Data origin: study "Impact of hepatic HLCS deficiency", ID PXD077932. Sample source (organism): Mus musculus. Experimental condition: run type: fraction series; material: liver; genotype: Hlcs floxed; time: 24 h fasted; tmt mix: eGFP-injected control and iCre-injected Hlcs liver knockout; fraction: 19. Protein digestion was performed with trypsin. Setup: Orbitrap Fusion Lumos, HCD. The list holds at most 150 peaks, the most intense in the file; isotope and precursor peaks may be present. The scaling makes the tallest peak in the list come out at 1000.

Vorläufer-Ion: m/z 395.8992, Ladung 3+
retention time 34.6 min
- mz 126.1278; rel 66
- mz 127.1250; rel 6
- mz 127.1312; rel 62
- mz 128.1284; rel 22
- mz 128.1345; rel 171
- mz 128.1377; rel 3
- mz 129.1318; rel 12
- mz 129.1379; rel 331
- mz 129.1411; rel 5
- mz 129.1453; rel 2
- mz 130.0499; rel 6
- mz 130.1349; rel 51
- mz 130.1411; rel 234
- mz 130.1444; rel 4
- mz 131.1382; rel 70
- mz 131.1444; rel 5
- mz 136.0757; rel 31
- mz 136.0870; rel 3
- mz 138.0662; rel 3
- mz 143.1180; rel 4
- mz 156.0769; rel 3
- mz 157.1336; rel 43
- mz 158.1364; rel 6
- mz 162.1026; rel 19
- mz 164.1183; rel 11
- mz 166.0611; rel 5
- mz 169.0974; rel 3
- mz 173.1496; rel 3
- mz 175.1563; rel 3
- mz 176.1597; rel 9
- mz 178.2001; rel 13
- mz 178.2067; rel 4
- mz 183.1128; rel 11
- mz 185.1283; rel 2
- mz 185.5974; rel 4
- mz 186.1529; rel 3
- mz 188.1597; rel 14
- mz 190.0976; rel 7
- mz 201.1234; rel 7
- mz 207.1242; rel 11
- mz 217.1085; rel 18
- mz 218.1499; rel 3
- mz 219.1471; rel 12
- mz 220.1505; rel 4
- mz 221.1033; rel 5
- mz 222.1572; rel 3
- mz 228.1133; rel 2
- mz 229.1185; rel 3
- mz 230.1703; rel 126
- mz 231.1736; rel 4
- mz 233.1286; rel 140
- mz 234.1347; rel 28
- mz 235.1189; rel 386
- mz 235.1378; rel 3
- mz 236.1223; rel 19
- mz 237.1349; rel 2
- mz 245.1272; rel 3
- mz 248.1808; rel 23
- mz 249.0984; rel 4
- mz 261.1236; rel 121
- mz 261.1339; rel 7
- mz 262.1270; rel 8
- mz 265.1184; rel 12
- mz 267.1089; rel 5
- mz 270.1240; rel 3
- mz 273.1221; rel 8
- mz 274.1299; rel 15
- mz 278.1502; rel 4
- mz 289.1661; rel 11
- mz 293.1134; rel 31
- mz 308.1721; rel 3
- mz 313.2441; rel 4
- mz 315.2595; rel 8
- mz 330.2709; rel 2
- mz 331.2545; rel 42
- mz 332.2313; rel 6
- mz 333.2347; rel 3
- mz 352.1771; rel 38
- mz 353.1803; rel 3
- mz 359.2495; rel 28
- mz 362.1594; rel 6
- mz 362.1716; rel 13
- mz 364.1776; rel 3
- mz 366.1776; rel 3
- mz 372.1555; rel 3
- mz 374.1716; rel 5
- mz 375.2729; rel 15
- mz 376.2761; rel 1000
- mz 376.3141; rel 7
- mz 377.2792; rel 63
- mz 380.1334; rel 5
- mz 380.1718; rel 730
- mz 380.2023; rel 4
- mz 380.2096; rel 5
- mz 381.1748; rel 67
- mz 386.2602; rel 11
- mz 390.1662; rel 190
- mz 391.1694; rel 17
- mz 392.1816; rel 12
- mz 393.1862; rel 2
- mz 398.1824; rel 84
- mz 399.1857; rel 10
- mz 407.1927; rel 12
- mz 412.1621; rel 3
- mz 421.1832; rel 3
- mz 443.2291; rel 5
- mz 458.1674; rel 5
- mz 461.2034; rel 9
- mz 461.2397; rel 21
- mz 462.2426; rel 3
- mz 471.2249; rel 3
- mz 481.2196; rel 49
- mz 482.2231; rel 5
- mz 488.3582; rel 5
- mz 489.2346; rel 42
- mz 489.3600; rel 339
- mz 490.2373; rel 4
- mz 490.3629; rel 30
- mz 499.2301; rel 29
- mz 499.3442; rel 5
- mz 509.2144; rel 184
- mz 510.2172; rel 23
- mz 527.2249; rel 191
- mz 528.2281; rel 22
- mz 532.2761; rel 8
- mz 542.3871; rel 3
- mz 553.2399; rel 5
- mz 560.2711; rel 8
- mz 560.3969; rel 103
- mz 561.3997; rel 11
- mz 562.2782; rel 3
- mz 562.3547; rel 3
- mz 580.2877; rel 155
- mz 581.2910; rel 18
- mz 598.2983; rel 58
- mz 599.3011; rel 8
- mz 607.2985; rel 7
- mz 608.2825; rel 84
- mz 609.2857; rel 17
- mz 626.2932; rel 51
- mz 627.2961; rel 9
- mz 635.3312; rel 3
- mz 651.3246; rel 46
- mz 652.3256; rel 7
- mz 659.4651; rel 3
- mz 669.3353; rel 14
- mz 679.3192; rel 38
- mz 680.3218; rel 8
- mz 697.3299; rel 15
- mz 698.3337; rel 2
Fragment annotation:
  376.2761 y1 +K[TMT6plex]
  489.3600 y2 +I
  560.3969 y3 +A
  659.4651 y4 +V
  235.1189 b2 +HP
  398.1824 b3 +Y
  527.2249 b4 +E
  626.2932 b5 +V
  697.3299 b6 +A
  359.2495 y1-17
  542.3871 y3-18
  217.1085 b2-18
  380.1718 b3-18
  509.2144 b4-18
  608.2825 b5-18
  679.3192 b6-18
  207.1242 a2
  499.2301 a4
  598.2983 a5
  669.3353 a6
  157.1336 internal AI-28
  185.1283 internal AI
  201.1234 internal EV-28
  229.1185 internal EV
  233.1286 internal PY-28
  261.1236 internal PY
  265.1184 internal YE-28
  293.1134 internal YE
  372.1555 internal PYE-18
  374.1716 internal YEV-18
  390.1662 internal PYE
  392.1816 internal YEV
  489.2346 internal PYEV
  560.2711 internal PYEVA
  136.0757 Imm-Y
  230.1703 tag ion
  126.1278 reporter
  127.1250 reporter
  127.1312 reporter
  128.1284 reporter
  128.1345 reporter
  128.1377 reporter
  129.1318 reporter
  129.1379 reporter
  129.1411 reporter
  129.1453 reporter
  130.1349 reporter
  130.1411 reporter
  130.1444 reporter
  131.1382 reporter
  131.1444 reporter
  158.1364 internal AI-28 isotope
  231.1736 tag ion isotope
  234.1347 internal PY-28 isotope
  235.1378 internal PY-28 2nd isotope
  236.1223 b2 isotope
  262.1270 internal PY isotope
  377.2792 y1 isotope
  381.1748 b3-18 isotope
  391.1694 internal PYE isotope
  393.1862 internal YEV isotope
  399.1857 b3 isotope
  490.2373 internal PYEV isotope
  490.3629 y2 isotope
  510.2172 b4-18 isotope
  528.2281 b4 isotope
  561.3997 y3 isotope
  599.3011 a5 isotope
  609.2857 b5-18 isotope
  627.2961 b5 isotope
  680.3218 b6-18 isotope
  698.3337 b6 isotope
Peptide candidates:
* HPYEVAIK[TMT6plex] | 99%
Mods: a TMT 6/10/11-plex tag on K8; Formula: C53[13C]4H89N12[15N]O14; From protein: Peroxisomal bifunctional enzyme (Ehhadh, Q9DBM2); Neutral mass: 1184.676 Da